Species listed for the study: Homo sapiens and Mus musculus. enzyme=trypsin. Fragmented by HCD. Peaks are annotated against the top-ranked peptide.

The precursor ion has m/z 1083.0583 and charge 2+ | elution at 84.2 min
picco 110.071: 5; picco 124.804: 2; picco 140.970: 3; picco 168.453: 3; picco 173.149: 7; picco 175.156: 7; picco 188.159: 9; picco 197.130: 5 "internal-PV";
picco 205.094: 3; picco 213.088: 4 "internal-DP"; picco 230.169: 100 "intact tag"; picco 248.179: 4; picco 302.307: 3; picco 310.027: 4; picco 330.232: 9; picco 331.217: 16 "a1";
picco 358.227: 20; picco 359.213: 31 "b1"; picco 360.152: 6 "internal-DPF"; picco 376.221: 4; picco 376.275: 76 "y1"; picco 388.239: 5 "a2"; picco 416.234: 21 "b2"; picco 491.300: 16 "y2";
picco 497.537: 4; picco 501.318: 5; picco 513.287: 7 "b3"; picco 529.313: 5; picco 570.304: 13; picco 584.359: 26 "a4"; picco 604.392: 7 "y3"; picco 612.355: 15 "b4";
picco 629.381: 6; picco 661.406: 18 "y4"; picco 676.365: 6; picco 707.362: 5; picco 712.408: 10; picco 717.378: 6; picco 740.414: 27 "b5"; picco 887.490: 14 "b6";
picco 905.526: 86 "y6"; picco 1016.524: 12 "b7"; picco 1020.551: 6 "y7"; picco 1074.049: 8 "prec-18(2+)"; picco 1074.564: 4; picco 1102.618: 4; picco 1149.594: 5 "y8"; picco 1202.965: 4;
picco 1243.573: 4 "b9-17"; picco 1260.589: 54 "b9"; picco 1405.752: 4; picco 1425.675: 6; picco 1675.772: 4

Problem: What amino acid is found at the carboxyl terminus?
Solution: Lysine (K).

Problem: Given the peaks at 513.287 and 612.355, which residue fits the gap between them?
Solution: The separation is 99.068, consistent with valine (V) at residue mass 99.068.

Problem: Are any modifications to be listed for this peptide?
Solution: The answer is yes: a TMT 6/10/11-plex tag on the N-terminus and a TMT 6/10/11-plex tag on K15.

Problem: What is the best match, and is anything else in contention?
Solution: [+229.1629]-EGPVQFEEDPFGLDK[+229.1629]
Estimated confidence: 0.99

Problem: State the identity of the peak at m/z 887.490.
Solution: Identity of m/z 887.490: b6 - the first 6 residues (EGPVQF), charge 1+.

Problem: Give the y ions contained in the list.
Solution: y1, y2, y3, y4, y6, y7 and y8.